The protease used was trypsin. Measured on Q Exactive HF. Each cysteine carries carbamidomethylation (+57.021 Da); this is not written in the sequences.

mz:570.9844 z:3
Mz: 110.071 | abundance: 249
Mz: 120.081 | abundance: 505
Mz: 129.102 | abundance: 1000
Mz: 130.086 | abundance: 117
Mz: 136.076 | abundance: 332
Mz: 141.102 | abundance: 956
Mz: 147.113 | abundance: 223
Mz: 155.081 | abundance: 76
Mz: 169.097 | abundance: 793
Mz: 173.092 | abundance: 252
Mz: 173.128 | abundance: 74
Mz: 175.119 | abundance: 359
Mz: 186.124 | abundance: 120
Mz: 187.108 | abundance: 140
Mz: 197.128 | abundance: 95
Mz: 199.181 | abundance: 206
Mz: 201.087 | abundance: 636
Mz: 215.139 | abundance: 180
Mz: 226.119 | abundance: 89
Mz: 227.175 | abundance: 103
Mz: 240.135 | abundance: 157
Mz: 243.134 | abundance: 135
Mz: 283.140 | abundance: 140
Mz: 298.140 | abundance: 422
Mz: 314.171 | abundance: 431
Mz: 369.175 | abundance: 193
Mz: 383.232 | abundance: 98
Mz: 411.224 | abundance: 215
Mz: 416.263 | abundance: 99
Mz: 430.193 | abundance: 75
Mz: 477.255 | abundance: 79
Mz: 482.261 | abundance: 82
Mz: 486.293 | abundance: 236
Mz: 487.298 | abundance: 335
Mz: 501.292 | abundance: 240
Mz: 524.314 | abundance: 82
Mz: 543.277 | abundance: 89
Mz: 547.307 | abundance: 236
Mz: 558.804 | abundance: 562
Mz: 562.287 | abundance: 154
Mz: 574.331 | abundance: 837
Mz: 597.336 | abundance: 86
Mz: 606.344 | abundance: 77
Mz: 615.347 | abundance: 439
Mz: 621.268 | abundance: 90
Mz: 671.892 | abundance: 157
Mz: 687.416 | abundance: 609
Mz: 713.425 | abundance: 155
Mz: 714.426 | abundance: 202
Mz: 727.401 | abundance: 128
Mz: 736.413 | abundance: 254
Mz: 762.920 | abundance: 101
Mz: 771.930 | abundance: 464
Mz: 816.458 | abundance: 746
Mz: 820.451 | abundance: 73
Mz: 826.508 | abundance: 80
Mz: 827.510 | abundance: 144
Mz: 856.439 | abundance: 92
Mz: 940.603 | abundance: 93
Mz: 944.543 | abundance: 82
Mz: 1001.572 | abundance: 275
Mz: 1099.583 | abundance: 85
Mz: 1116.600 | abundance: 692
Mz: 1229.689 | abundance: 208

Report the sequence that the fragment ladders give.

The precursor ion (m/z 570.9844, charge 3+) has a neutral mass of 1709.931 Da.

y series, C-terminal residue first, counted from water plus a proton (19.018):
y1 175.119: +156.101 = R
y3 416.263: +241.144 = a mass that would fit L/I + Q
y4 487.298: +71.035 = A
y5 574.331: +87.033 = S
y6 687.416: +113.085 = L/I
y7 816.458: +129.042 = E
y8 944.543: +128.085 = K
y9 1001.572: +57.029 = G
y10 1116.600: +115.028 = a mass that would fit D
y11 1229.689: +113.089 = L/I
Gap between the last y ion and the whole peptide (MH+): 481.25 = an open gap

b series, read from the N-terminus, starting from a proton (1.007):
b2 169.097: +168.090 = a mass that would fit A + P
b3 240.135: +71.038 = A
b4 369.175: +129.040 = E
b5 482.261: +113.086 = L/I

Together the steps give <gap 168.090>AELL<gap 115.028>GKELSA<gap 241.144>R, with each open stretch written as its mass. Each L may be isoleucine.

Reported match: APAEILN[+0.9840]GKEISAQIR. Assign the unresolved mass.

168.090 Da is AP, whose residues add up to 168.090.
115.028 Da is N[+0.9840], whose residues add up to 115.027.
241.144 Da is QI, whose residues add up to 241.143.
Peptide mass: 1709.931 Da (calculated).

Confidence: confident, 99%
Labelled peaks: y1 (175.119), y3 (416.263), y4 (487.298), y5 (574.331), y6 (687.416), y7 (816.458), y8 (944.543), y9 (1001.572), y9 2+ (501.292), y10 (1116.600), y10 2+ (558.804), y11 (1229.689), y11 2+ (615.347), y12 2+ (671.892), y13 2+ (736.413), y14 2+ (771.930), y15 2+ (820.451), y15 3+ (547.307), b2 (169.097), b3 (240.135), b4 (369.175), b5 (482.261), y10-NH3 (1099.583), y11-H2O 2+ (606.344), y13-H2O 2+ (727.401), y14-H2O 2+ (762.920), a2 (141.102), int. AE-CO (173.092), int. GK (186.124), int. IL-CO (199.181), int. AE (201.087), int. EI-CO (215.139), int. IL (227.175), int. EI (243.134), int. PAE (298.140), int. AEI (314.171), int. PAEI (411.224), int. N[+0.9840]GKE (430.193)